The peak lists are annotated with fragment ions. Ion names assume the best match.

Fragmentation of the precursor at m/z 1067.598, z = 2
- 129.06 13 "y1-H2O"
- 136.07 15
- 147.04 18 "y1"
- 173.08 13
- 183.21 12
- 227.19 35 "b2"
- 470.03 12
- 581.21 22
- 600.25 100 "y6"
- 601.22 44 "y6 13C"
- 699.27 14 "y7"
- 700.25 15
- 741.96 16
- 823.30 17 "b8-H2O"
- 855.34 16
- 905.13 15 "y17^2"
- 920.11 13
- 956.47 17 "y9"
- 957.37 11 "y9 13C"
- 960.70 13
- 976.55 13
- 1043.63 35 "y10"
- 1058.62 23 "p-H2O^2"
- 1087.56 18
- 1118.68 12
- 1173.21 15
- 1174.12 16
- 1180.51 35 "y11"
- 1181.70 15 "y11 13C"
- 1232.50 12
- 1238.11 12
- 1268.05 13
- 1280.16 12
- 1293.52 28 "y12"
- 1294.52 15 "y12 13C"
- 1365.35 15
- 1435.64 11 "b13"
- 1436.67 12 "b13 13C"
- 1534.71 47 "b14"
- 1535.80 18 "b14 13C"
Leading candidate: LLVTAEDVLHSWAVPSLGVK
Match confidence: 99%
Modifications: none
Formula: C99H160N24O28
Bond coverage: 9 of 19
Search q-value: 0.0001
Observed mass: 2133.181 Da
Stretches of unproven order: T4-V8, W12-A13, P15-V19

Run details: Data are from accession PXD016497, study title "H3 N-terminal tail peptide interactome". Biological source: Xenopus laevis. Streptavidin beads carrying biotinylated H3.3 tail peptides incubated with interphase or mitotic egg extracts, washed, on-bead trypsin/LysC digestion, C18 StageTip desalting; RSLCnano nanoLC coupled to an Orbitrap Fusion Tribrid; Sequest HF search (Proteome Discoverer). Recorded for this sample: material: egg extract; extract: biotinylated H3.3 N-terminal tail peptide pull-down, streptavidin beads. Digest: trypsin. Fragmentation method: HCD. Fragment masses are of low resolution, good to about 0.5 m/z.